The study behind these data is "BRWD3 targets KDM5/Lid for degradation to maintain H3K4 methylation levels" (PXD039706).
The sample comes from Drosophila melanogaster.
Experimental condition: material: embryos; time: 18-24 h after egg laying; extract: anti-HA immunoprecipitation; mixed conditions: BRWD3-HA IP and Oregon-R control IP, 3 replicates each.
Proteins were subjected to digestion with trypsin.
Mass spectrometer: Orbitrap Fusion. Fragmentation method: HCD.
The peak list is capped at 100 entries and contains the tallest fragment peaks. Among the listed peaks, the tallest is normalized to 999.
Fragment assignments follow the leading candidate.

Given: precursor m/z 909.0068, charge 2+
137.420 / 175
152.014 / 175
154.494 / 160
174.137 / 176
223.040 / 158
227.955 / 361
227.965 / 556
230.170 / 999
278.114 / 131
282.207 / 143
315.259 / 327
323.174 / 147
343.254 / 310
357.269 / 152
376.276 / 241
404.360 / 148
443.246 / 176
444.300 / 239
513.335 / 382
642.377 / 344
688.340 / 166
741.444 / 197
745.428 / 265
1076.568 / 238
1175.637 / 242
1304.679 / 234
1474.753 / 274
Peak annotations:
ion	m/z
y1	376.276
y2	513.335
y3	642.377
y4	741.444
y11	1474.753
b1	343.254
b2	444.300
b5	745.428
b8	1076.568
b9	1175.637
b10	1304.679
a1	315.259
intact tag	230.170
Shortlist:
- (+229.16)-ITATETTEVEHK(+229.16) [99%]
Formula: C73[13C]8H135N17[15N]2O27
Calculated mass: 1815.9984 Da
Precursor mass error: +0.4 ppm
Explained intensity: 60%
Cleavages seen: 7 of 11
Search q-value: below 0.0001